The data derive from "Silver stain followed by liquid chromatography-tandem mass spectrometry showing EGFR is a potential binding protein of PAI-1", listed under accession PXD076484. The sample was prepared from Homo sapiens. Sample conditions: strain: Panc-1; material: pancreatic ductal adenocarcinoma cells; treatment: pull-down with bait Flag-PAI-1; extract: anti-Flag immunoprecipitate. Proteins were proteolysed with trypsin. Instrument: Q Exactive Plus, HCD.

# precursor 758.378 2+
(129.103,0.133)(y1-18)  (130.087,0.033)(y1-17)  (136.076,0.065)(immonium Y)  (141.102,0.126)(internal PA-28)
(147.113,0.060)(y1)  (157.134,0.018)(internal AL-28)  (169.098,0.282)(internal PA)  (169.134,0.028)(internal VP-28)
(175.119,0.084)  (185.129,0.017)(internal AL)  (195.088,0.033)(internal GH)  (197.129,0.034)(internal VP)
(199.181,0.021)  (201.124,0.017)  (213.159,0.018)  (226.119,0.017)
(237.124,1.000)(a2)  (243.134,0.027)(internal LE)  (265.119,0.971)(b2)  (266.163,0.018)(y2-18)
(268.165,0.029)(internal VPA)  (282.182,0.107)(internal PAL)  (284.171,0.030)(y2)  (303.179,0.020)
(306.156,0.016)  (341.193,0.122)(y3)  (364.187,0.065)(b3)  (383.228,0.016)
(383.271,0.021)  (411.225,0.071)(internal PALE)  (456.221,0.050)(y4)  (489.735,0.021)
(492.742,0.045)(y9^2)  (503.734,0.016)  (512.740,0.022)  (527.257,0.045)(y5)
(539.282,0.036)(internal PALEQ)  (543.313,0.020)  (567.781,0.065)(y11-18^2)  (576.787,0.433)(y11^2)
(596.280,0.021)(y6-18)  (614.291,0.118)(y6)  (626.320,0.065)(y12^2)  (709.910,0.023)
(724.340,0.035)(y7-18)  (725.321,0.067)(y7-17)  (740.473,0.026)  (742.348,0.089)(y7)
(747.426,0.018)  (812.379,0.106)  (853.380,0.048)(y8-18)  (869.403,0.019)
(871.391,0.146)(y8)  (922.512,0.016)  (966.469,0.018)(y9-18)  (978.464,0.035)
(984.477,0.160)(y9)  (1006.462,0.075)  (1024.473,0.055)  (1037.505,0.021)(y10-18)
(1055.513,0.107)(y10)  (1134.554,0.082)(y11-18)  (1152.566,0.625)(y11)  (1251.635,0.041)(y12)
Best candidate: TYVPALEQSADGHK 99%
Modifications: none
Formula: C66H102N18O23
Bonds covered: 12 of 13
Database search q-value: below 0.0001
Protein match: RNA-binding protein 10 (RBM10, P98175)
Measured neutral mass: 1514.741 Da
Order not shown by the fragments: T1-Y2